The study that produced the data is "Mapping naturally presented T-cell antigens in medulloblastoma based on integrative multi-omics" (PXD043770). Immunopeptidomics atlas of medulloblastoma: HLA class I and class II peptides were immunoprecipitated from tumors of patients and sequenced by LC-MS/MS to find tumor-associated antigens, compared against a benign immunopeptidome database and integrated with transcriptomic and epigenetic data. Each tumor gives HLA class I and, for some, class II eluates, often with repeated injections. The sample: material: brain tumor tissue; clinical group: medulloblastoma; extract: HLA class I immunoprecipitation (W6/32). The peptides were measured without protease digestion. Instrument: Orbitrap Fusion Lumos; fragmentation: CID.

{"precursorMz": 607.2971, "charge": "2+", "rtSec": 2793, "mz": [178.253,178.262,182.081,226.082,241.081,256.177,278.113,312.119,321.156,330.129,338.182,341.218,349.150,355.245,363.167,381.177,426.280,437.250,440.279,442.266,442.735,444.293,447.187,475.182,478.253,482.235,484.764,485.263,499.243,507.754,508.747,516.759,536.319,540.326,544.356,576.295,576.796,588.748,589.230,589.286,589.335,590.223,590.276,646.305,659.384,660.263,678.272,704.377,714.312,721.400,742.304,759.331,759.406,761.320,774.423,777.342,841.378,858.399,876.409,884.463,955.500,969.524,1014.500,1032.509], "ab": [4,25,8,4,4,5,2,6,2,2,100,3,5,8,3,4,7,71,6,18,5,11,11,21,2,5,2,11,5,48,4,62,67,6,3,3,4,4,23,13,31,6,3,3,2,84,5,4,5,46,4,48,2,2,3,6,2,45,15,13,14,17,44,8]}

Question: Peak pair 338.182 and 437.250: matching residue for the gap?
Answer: That is a gap of 99.068, so it matches valine (V) (residue mass 99.068).

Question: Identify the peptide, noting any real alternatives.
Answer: EEAYNAVVRY
Match probability: 99%
Also possible: none in contention

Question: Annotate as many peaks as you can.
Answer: 182.08 (y1), 241.08 (b2-H2O), 256.18 (int. VR), 278.11 (int. YN), 312.12 (b3-H2O), 321.16 (y2-NH3), 330.13 (b3), 338.18 (y2), 349.15 (int. AYN), 355.25 (int. VVR), 426.28 (int. AVVR), 437.25 (y3), 442.74 (y7 2+), 475.18 (b4-H2O), 478.25 (y8 2+), 507.75 (b9-H2O 2+), 516.76 (b9 2+), 536.32 (y4), 589.23 (b5-H2O), 660.26 (b6-H2O), 678.27 (b6), 704.38 (y6-NH3), 721.40 (y6), 759.33 (b7-H2O), 777.34 (b7), 858.40 (b8-H2O), 876.41 (b8), 884.46 (y7), 955.50 (y8), 1014.50 (b9-H2O), 1032.51 (b9)

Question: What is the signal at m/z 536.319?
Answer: That peak, m/z 536.319, is y4: the last 4 residues (VVRY), charge 1+.

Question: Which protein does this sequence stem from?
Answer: Formin-like protein 3 (FMNL3, Q8IVF7), residues 892 to 901.

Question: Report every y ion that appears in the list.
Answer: y1, y2, y3, y4, y6, y7 and y8.